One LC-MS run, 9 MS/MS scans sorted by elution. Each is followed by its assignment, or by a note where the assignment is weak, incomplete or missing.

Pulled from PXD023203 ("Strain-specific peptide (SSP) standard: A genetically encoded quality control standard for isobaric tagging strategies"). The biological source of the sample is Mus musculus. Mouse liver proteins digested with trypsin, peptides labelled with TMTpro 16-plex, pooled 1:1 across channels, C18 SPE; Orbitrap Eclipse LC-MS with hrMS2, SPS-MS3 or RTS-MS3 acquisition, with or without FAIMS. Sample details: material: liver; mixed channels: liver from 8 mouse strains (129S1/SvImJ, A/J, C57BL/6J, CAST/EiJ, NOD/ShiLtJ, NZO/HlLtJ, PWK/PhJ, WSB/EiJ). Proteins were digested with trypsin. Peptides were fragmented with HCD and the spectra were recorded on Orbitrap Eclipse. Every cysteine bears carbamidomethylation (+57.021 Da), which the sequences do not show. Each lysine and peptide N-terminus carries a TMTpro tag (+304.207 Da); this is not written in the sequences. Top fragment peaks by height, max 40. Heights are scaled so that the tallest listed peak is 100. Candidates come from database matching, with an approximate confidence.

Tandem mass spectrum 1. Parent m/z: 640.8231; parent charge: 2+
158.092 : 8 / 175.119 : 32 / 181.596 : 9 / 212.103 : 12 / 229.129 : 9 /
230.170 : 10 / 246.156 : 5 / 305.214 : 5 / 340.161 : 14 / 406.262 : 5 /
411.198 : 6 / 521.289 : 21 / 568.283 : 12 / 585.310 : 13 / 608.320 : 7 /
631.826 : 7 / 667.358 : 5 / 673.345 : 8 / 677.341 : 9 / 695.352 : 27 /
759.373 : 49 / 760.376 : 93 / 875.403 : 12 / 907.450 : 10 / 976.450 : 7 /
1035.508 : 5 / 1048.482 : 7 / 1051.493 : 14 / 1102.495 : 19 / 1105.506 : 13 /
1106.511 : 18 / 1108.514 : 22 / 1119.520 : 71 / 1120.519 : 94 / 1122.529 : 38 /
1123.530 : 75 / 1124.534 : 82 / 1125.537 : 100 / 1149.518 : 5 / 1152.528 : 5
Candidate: TDSSPN(+0.98)QAR
Confidence in the match: 70%
Other possibilities: TDSSPNQ(+0.98)AR (25%)
Protein match: Polypyrimidine tract-binding protein 1 (Ptbp1, P17225)
Assigned peaks (best match):
y1-NH3 158.092
y1 175.119
y2-NH3 229.129
y2 246.156
cleaved tag 305.214
b1 406.262
b2 521.289
b3 608.320
precursor-H2O++ 631.826
a4 667.358
y6 673.345
b4-H2O 677.341
b4 695.352
y7 760.376
y8 875.403
b6 907.450
b7 1035.508
b8 1106.511

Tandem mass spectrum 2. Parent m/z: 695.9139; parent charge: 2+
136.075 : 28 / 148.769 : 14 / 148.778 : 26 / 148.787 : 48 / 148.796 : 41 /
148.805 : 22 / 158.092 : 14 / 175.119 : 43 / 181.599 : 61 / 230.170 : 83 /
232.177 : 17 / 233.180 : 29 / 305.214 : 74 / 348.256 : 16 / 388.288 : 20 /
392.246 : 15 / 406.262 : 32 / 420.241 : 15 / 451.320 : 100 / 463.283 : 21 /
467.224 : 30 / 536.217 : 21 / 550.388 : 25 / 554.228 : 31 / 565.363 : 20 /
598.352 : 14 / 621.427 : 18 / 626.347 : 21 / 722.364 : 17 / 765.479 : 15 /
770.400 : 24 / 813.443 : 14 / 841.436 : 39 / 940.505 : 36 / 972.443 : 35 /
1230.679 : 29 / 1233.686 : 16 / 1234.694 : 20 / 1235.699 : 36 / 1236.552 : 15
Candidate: TGYGSAVK
Confidence in the match: 99%
Calculated monoisotopic mass: 1389.8113 Da; Protein match: Alcohol dehydrogenase 1 (Adh1, P00329)
Assigned peaks:
imm Y 136.075
cleaved tag 305.214
b1 406.262
y1 451.320
b2 463.283
y2 550.388
a3 598.352
y3 621.427
b3 626.347
y5 765.479
b5 770.400
a6 813.443
b6 841.436
b7 940.505

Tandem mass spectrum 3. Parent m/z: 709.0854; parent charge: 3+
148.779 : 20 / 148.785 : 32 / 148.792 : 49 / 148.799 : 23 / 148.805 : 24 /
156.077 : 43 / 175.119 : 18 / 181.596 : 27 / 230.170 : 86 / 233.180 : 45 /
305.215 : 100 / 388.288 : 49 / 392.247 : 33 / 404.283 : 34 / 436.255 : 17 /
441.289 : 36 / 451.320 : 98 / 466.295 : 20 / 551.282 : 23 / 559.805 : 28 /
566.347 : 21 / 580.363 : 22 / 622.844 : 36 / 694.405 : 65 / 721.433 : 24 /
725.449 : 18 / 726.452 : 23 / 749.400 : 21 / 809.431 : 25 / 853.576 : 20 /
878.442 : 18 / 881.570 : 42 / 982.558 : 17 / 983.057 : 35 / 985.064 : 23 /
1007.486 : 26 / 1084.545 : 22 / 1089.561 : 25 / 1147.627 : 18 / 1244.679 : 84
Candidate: SGKPPLQN(+0.98)NEK
Confidence in the match: 98%
Calculated monoisotopic mass: 2124.2361 Da; Protein match: ATP-binding cassette sub-family D member 3 (Abcd3, P55096)
Assigned peaks:
cleaved tag 305.215
b1 392.247
int PPLQ 436.255
b3++ 441.289
y1 451.320
int PPLQN(+0.98) 551.282
y2 580.363
y8++ 622.844
y3 694.405
y4 809.431
a3 853.576
b3 881.570
y7 1147.627
y8 1244.679

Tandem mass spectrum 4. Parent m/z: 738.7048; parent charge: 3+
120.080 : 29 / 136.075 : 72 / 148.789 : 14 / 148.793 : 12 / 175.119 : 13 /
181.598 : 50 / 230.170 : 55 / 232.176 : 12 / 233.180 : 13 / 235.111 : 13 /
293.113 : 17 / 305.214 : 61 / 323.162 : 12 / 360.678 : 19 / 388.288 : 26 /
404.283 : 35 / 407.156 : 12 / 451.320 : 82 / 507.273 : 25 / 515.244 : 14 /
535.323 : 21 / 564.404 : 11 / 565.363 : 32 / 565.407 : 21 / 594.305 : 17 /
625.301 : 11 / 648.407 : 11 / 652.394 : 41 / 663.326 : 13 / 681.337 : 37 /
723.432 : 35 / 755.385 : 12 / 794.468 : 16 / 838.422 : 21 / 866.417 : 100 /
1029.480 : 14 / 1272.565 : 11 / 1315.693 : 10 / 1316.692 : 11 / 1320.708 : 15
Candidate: SDSSGQYENFAASNK as its M+1 isotope
Confidence in the match: 99%
Calculated monoisotopic mass: 2212.0893 Da; Protein match: Apolipoprotein B-100 (Apob, E9Q414)
Assigned peaks:
imm F 120.080
imm Y 136.075
int YE 293.113
cleaved tag 305.214
int YEN 407.156
y1 451.320
b2 507.273
y2 565.363
b3 594.305
y3 652.394
b4-H2O 663.326
b4 681.337
y4 723.432
y5 794.468
a6 838.422
b6 866.417
b7 1029.480
b9 1272.565

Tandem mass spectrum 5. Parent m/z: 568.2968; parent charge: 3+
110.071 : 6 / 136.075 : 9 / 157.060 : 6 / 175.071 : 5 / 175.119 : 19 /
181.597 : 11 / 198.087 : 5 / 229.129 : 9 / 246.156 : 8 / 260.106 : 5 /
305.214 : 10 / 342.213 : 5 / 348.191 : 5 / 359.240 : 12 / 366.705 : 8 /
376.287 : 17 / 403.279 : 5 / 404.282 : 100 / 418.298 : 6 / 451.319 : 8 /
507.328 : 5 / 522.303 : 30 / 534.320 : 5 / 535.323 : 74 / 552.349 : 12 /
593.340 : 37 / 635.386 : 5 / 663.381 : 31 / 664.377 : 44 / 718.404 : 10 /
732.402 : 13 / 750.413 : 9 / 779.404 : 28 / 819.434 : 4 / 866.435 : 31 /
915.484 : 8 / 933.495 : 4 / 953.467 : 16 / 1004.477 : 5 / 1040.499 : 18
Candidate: VMQSSSDAAYLAR
Confidence in the match: 99%
Calculated monoisotopic mass: 1701.8681 Da; Protein match: 3-ketoacyl-CoA thiolase, mitochondrial (Acaa2, Q8BWT1)
Assigned peaks:
imm Y 136.075
int SS-H2O 157.060
int SS 175.071
y1 175.119
y2-NH3 229.129
y2 246.156
int MQ 260.106
cleaved tag 305.214
y3-NH3 342.213
int AYL 348.191
y3 359.240
a1 376.287
b1 404.282
a2 507.328
y4 522.303
b2 535.323
y5 593.340
a3 635.386
b3 663.381
y6 664.377
b4-H2O 732.402
b4 750.413
y7 779.404
b5-H2O 819.434
y8 866.435
y9 953.467
y10 1040.499

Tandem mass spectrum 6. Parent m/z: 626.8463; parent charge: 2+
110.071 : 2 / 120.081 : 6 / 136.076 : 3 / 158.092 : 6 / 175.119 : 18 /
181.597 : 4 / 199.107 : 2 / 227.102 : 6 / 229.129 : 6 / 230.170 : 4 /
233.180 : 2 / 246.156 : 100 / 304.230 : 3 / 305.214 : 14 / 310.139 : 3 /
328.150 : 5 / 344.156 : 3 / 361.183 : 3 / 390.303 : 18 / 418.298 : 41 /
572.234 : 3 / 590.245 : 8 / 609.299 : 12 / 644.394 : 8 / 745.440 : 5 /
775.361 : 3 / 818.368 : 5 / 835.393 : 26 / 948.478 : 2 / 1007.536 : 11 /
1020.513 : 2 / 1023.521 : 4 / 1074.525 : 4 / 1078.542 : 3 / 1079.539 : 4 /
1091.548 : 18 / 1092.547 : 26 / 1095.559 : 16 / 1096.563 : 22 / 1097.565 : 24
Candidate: LPETFDAR
Confidence in the match: 99%
Calculated monoisotopic mass: 1251.6784 Da; Protein match: Cathepsin B (Ctsb, P10605)
Assigned peaks:
imm F 120.081
y1-NH3 158.092
y1 175.119
int PE-CO 199.107
int PE 227.102
y2-NH3 229.129
y2 246.156
cleaved tag 305.214
int PET-H2O 310.139
int PET 328.150
y3-NH3 344.156
y3 361.183
a1 390.303
b1 418.298
int PETFD 590.245
y5 609.299
b3 644.394
b4 745.440
y7-NH3 818.368
y7 835.393
b6 1007.536

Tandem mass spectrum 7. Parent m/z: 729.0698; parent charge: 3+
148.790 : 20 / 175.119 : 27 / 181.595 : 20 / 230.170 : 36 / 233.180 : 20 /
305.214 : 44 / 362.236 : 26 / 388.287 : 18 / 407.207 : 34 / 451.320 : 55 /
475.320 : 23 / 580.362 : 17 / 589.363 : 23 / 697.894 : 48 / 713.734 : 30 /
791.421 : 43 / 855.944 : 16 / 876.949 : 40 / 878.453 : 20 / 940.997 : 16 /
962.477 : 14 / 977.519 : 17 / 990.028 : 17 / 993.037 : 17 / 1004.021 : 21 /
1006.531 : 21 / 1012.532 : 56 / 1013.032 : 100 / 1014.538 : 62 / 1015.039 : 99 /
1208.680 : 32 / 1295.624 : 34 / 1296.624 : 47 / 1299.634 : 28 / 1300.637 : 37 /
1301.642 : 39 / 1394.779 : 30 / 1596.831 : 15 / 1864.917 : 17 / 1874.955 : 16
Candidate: GLNSDSVTEET(+27.99)LRK
Confidence in the match: 45%
Other possibilities: GLNSDSVT(+27.99)EETLRK (40%)
Protein match: Carbamoyl-phosphate synthase [ammonia], mitochondrial (Cps1, Q8C196)
Assigned peaks (best match):
cleaved tag 305.214
b1 362.236
y1 451.320
b2 475.320
b3 589.363
y9++ 697.894
b5 791.421
y12++ 855.944
b6 878.453
b7 977.519
y7 1208.680
y9 1394.779
y11 1596.831

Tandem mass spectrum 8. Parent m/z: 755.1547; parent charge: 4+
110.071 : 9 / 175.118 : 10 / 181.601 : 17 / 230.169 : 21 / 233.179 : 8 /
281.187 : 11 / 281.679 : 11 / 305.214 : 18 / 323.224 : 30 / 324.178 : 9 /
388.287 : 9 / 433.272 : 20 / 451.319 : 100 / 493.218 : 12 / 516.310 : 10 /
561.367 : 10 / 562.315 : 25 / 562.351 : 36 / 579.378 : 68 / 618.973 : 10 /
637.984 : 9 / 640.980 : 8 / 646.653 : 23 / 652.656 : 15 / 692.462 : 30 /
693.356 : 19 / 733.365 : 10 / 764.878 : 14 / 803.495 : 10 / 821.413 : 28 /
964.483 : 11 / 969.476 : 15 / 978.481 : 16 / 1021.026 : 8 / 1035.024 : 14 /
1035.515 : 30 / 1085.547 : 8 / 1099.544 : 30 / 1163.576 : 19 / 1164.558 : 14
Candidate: QT(+27.99)MQVDEHARPQTTLEQLQK
Confidence in the match: 90%
Calculated monoisotopic mass: 3016.5897 Da; Protein match: 3-ketoacyl-CoA thiolase, mitochondrial (Acaa2, Q8BWT1)
Assigned peaks:
imm H 110.071
y2-NH3++ 281.679
cleaved tag 305.214
b1 433.272
y1 451.319
y2-H2O 561.367
b2 562.315
y2-NH3 562.351
y2 579.378
b13+++ 618.973
b14+++ 652.656
y3 692.462
b3 693.356
b16+++ 733.365
b10++ 764.878
y4-NH3 803.495
b4 821.413
b14-H2O++ 969.476
b14++ 978.481
b15++ 1035.024
b6 1035.515
b16++ 1099.544
b17++ 1163.576
b7 1164.558

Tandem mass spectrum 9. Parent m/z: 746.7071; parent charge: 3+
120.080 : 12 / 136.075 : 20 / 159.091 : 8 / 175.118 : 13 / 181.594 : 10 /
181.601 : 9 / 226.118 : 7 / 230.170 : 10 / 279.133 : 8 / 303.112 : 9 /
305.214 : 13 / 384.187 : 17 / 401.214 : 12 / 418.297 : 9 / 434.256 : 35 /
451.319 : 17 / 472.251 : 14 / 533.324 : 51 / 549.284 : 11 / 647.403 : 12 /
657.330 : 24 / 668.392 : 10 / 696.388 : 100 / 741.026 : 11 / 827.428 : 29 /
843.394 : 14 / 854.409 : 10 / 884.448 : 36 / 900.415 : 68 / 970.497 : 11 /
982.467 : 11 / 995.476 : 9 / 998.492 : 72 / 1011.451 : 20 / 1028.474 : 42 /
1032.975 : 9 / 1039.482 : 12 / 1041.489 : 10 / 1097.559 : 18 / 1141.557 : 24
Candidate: EVYMGNVIQGGEGQAPT(+27.99)R
Confidence in the match: 90%
Calculated monoisotopic mass: 2237.1071 Da; Protein match: Acetyl-CoA acetyltransferase, mitochondrial (Acat1, Q8QZT1)
Assigned peaks:
imm Y 136.075
y1 175.118
int MGN 303.112
cleaved tag 305.214
y3-NH3 384.187
y3 401.214
b1 434.256
y4 472.251
b2 533.324
y6 657.330
a3 668.392
b3 696.388
precursor-NH3+++ 741.026
b4 827.428
y8 843.394
b5 884.448
y9 900.415
a6 970.497
b6 998.492
y10-NH3 1011.451
y10 1028.474
b7 1097.559
y11 1141.557